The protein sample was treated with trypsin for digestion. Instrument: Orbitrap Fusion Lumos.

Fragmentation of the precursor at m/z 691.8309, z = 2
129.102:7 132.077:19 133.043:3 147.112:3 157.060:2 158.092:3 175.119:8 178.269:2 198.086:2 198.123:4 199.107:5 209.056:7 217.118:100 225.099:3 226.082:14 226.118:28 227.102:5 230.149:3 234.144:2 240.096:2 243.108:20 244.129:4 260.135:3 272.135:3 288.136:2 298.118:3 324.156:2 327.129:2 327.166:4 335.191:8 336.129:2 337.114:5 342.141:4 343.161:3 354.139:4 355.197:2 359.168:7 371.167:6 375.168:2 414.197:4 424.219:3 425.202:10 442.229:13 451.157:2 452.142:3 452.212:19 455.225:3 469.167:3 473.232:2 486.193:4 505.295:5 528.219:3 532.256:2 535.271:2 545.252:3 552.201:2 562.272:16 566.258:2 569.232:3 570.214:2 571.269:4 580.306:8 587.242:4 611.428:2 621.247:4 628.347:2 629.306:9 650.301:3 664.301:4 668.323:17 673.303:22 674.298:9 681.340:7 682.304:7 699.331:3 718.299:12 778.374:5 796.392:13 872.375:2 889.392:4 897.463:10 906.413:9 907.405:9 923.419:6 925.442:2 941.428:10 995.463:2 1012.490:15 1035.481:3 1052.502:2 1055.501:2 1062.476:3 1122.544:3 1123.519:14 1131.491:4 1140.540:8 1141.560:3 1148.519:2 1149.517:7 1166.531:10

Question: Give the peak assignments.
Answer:
ion	m/z
y2 +PT	217.118
y4 +PQ	442.229
y5 +E	571.269
y6 +P	668.323
y8 +TK	897.463
y9 +D	1012.490
y10 +Q	1140.540
b2 +NQ	243.108
b3 +Q	371.167
b4 +D	486.193
b5 +T	587.242
b8 +KPE	941.428
b10 +PQ	1166.531
y2-H2O	199.107
y3-H2O	327.166
y4-H2O	424.219
y4-NH3	425.202
y9-NH3	995.463
y10-H2O	1122.544
y10-NH3	1123.519
b2-H2O	225.099
b2-NH3	226.082
b3-NH3	354.139
b4-NH3	469.167
b5-H2O	569.232
b5-NH3	570.214
b8-H2O	923.419
b10-H2O	1148.519
b10-NH3	1149.517
internal-PQ-CO	198.123
internal-PQ	226.118
internal-PE	227.102
internal-TK	230.149
internal-PEP	324.156
internal-KPE	355.197
internal-PEPQ	452.212
internal-QDTK	473.232

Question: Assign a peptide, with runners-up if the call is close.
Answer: NQQDTKPEPQPT
Match probability: 99%
Also possible: none